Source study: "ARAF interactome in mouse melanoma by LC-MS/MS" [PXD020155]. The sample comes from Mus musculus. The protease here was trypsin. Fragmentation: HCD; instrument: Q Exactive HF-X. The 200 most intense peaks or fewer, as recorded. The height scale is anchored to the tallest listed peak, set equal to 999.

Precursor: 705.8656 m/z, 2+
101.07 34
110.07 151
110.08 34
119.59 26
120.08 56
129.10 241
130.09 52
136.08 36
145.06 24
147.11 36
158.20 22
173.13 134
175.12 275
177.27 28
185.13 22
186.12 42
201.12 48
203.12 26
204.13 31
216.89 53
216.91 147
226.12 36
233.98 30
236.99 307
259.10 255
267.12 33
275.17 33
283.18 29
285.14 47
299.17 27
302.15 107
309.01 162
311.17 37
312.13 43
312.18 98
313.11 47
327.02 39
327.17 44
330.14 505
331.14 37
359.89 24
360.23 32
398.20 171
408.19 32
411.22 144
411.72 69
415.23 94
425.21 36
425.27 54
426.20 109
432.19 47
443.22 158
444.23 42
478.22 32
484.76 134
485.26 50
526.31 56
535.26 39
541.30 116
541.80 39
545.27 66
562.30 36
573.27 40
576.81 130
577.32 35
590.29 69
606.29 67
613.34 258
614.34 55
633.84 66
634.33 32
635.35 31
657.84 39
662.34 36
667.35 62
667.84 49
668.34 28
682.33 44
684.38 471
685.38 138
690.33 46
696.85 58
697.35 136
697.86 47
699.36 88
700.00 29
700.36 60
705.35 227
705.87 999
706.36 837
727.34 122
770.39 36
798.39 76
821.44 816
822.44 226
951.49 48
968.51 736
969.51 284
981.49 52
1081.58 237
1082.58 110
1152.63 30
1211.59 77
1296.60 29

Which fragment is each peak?
705.87 -> precursor²⁺; 706.36 -> precursor²⁺ iso1; 821.44 -> y7; 968.51 -> y8; 330.14 -> b4; 684.38 -> y6; 969.51 -> y8 iso1; 175.12 -> y1; 613.34 -> y5; 259.10 -> b3; 1081.58 -> y9; 822.44 -> y7 iso1; 443.22 -> b5; 110.07 -> immonium H; 411.22 -> y7²⁺; 685.38 -> y6 iso1; 697.35 -> precursor-NH3²⁺; 484.76 -> y8²⁺; 576.81 -> y10²⁺; 727.34 -> b7; 541.30 -> y9²⁺; 1082.58 -> y9 iso1; 426.20 -> b5-NH3; 302.15 -> a4; 312.18 -> y2; 415.23 -> a5; 699.36 -> a7; 798.39 -> b8; 590.29 -> b6; 411.72 -> y7²⁺ iso1; 633.84 -> y11²⁺; 667.35 -> y6-NH3; 700.36 -> a7 iso1; 696.85 -> precursor-H2O²⁺; 120.08 -> immonium F; 526.31 -> y4; 614.34 -> y5 iso1; 425.27 -> y3; 485.26 -> y8²⁺ iso1; 951.49 -> y8-NH3; 313.11 -> b4-NH3; 285.14 -> internal FH; 312.13 -> b4-H2O; 444.23 -> b5 iso1; 573.27 -> b6-NH3; 541.80 -> y9²⁺ iso1; 331.14 -> b4 iso1; 425.21 -> b5-H2O; 662.34 -> y12²⁺; 562.30 -> a6; 577.32 -> y10²⁺ iso1; 1152.63 -> y10; 299.17 -> internal NAL; 145.06 -> b2; 185.13 -> internal AL

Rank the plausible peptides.
SGNALFHASTLHR [99%]

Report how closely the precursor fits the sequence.
The m/z calculates to 705.8655, so the error is +0.2 ppm.

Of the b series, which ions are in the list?
b2, b3, b4, b5, b6, b7 and b8.

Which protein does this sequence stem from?
Eukaryotic translation initiation factor 3 subunit A (Eif3a, P23116), residues 286 to 298.

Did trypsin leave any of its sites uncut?
Missed cleavages: none.